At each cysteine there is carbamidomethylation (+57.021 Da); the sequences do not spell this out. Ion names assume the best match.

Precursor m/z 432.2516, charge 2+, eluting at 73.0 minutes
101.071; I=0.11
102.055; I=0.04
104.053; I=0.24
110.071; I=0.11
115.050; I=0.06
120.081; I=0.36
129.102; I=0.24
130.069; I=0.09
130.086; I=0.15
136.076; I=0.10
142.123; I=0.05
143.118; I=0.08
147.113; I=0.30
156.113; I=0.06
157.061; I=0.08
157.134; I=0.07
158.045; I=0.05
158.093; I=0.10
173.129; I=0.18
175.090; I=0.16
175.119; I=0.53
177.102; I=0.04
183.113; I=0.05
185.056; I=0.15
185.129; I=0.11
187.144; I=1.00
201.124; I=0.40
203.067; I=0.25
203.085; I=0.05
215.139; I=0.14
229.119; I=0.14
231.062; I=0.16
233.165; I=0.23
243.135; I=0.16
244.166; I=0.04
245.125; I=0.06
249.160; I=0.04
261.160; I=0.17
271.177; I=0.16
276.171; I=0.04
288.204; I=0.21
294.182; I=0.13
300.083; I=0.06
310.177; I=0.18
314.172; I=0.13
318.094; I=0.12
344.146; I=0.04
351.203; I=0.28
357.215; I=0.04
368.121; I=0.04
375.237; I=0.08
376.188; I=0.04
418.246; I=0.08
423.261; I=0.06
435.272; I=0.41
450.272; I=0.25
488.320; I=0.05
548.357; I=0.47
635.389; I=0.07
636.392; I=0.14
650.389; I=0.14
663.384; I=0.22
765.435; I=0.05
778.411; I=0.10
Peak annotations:
ion	m/z
y1	175.12
y3	375.24
y4	488.32
y5	635.39
b2	229.12
b3	376.19
y1-NH3	158.09
y2-NH3	245.13
a2	201.12
imm E	102.06
imm F	120.08
Proposed peptide: VEFIISR
Assignment confidence: 0.95
Modified residues: none
Molecular formula: C40H66N10O11
Error: -3.0 ppm
Intensity explained: 19%
Cleavages seen: 4 of 6
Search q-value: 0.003
Protein match: OmpA family protein (ompF, D5RC11)
Position in protein: 175-181
Order not shown by the fragments: V1-E2, I5-S6
Probable second peptide in the scan: SDDLFLR (2+), giving b2 203.07, y2 288.20, b3 318.09, y3 435.27, y4 548.36, y5 663.38, y6 778.41

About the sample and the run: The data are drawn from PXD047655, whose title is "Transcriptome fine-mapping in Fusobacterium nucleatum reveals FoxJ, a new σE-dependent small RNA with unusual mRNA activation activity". The sample was obtained from Fusobacterium nucleatum subsp. nucleatum ATCC 23726. Sample conditions: strain: ATCC 23726; material: cells; genome: NZ_CP028109.1. The protease here was trypsin. Fragment spectra were generated by HCD and measured on Orbitrap Fusion.